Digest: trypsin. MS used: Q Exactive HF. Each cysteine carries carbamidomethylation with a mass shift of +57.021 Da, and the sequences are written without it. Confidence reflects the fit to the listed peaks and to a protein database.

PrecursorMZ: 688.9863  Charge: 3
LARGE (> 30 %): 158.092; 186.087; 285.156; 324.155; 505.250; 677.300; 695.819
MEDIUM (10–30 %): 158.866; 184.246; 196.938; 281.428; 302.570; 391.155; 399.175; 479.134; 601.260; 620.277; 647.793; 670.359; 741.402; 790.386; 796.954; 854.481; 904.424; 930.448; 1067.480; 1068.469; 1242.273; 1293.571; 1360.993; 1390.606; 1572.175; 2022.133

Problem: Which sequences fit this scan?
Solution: NAVDFQPPEYNIGDWSGR
Posterior probability: 99%
Competing matches: none

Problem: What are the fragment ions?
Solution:
a2	158.092
b2	186.087
b3	285.156
PPE internal	324.155
y4	505.250
PPEYN internal	601.260
y5	620.277
y6	677.300
y12++	695.819
y7	790.386
y8	904.424
y9	1067.480
y11	1293.571

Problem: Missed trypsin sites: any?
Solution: It has none.